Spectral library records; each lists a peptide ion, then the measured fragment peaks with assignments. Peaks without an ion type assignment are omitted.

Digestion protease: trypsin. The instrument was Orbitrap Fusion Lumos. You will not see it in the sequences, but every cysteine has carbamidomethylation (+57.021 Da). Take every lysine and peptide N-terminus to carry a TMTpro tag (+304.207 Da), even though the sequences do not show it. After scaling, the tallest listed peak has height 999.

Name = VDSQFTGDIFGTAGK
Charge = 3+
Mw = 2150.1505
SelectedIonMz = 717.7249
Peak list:
(305.213 359) whole tag
(451.320 999) y1+
(508.340 299) y2+
(579.377 503) y3+
(720.423 92) y5-NH3+
(734.400 168) b4+
(737.452 153) y5+
(881.468 103) b5+
(1154.562 157) b8+
Probability: 99%

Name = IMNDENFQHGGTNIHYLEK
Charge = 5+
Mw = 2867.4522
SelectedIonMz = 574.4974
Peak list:
(110.071 288) immonium H
(136.076 65) immonium Y
(202.082 36) internal ND-CO
(230.077 47) internal ND
(305.214 243) whole tag
(390.303 231) a1+
(418.298 999) b1+
(451.318 217) y1+
(497.290 82) y5++
(524.953 71) y11+++
(549.336 254) b2+
(580.361 238) y2+
(663.387 42) b3+
(693.446 344) y3+
(718.398 113) y10++
(761.392 36) b4-NH3+
(778.411 89) b4+
(786.927 110) y11++
(842.443 40) y12-NH3++
(856.509 242) y4+
(993.573 92) y5+
Probability: 99%